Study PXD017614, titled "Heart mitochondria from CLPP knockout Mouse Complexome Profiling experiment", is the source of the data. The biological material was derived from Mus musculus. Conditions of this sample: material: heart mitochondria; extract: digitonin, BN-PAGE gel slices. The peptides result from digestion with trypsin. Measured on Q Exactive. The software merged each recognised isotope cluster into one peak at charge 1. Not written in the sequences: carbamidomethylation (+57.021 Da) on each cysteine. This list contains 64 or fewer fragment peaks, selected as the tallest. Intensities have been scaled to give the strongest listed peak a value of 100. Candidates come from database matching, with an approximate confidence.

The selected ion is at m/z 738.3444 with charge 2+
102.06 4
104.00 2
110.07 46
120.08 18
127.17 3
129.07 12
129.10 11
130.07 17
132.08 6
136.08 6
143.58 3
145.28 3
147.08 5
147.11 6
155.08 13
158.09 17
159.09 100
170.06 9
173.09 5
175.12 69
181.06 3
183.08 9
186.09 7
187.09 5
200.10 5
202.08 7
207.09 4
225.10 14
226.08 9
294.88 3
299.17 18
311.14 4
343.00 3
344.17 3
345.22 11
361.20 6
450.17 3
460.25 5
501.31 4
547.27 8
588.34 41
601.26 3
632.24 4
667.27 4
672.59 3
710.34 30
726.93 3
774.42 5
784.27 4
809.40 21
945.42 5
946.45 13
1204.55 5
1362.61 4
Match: EAQNSHVYWWR
Confidence: 99%
Molecular formula: C68H90N20O18
Explained intensity: 59%
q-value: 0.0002
Taxon: Mus musculus
Measured neutral mass: 1474.674 Da
Peak annotations: 175.12 [y1], 361.20 [y2], 547.27 [y3], 710.34 [y4], 809.40 [y5], 946.45 [y6], 667.27 [b6], 158.09 [y1-NH3], 344.17 [y2-NH3], 183.08 [b2-H2O], 311.14 [b3-H2O], 102.06 [a1], 173.09 [a2], 200.10 [internal AQ], 202.08 [internal NS], 207.09 [internal SH-H2O], 225.10 [internal SH], 110.07 [immonium H], 136.08 [immonium Y], 159.09 [immonium W]